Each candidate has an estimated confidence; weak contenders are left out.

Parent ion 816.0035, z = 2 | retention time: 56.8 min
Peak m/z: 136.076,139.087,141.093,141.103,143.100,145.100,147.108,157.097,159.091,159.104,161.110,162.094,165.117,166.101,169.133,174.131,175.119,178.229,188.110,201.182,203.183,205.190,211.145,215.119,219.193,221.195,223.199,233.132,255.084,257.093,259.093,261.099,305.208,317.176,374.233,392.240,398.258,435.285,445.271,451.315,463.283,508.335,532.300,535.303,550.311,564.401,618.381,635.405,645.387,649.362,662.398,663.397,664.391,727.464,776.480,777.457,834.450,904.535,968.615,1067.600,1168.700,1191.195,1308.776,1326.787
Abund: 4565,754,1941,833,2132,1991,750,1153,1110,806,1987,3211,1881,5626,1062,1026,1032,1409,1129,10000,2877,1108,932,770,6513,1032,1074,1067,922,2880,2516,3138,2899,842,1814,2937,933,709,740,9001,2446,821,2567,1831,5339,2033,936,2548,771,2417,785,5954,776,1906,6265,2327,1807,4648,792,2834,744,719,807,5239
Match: [+304.2054]-SASILQYLK[+304.2054]
P(correct): 0.99
Other possibilities: none in contention
Modified residues: an iTRAQ 8-plex tag on the N-terminus and an iTRAQ 8-plex tag on K9; Elemental formula: C61[13C]14H127N17[15N]2O20; Calculated monoisotopic mass: 1629.9915 Da; Bonds covered: 8 of 8; Species: Bos taurus; Observed mass: 1629.992 Da; Order not shown by the fragments: none
Peak assignments:
451.315 → y1
776.480 → b5
663.397 → b4
550.311 → b3
904.535 → b6
136.076 → imm(Y)
392.240 → b1
1067.600 → b7
532.300 → b3-H2O
635.405 → a4
463.283 → b2
564.401 → y2
727.464 → y3
968.615 → y5
645.387 → b4-H2O
445.271 → b2-H2O
435.285 → a2

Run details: Species of origin: Bos taurus. The sample: material: serum; extract: abundant protein depletion (ProteoMiner), tryptic peptides. Proteins were proteolysed with trypsin. Which instrument and fragmentation? LTQ Orbitrap and HCD.